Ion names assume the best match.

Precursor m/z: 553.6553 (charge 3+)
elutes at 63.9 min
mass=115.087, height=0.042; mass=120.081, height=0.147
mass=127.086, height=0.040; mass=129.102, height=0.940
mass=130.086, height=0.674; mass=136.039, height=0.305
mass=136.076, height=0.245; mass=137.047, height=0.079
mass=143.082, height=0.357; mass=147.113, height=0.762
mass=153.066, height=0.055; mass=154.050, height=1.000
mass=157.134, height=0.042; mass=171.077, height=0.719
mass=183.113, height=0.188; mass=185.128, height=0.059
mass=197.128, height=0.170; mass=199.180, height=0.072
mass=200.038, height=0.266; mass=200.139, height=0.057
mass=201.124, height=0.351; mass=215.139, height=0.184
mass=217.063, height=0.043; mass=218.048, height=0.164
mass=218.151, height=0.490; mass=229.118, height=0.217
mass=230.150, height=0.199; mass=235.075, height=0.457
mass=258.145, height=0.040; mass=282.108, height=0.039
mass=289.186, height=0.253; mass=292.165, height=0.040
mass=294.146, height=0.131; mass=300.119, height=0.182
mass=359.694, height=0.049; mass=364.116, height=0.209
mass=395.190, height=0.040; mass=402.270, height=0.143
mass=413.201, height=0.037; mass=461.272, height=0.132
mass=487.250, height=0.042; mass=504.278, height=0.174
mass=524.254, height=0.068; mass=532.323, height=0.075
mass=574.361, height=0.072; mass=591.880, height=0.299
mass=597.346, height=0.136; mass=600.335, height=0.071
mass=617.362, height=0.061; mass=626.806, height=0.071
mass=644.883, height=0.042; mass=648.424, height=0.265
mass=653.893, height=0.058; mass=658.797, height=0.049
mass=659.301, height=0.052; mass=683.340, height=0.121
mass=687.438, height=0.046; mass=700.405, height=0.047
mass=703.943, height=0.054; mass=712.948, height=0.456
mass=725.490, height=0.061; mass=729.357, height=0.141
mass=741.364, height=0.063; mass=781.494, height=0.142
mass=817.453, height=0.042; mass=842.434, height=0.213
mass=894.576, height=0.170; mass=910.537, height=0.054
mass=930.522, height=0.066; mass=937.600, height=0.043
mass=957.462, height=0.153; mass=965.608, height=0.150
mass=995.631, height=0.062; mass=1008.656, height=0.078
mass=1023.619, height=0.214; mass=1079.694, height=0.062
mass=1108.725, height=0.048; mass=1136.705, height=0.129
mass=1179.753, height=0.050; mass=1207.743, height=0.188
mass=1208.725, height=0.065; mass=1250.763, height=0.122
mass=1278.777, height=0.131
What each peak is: 147.113: y1 | 218.151: y2 | 289.186: y3 | 402.270: y4 | 725.490: y7 | 591.880: y11 2+ | 648.424: y12 2+ | 712.948: y13 2+ | 235.075: b2 | 364.116: b3 | 129.102: y1-H2O | 130.086: y1-NH3 | 200.139: y2-H2O | 201.124: y2-NH3 | 703.943: y13-H2O 2+ | 171.077: b2-CH4SO | 217.063: b2-H2O | 300.119: b3-CH4SO | 413.201: b4-CH4SO | 532.323: precursor-CH4SO 3+
Rank 1: SM(ox)ELSTLRPLILAAK (firm, 99%)
Calculated mass: 1657.9437 Da
Precursor mass error: +0.2 ppm
Backbone bonds with an ion: 8 of 14
Measured neutral mass: 1657.944 Da
Residues the ladder does not order: S1-M2, S5-R8, P9-I11

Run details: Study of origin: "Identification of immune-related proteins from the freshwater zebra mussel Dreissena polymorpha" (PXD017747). Material from Dreissena polymorpha was analysed. The proteins had been digested by trypsin. Spectrometer: Q Exactive HF.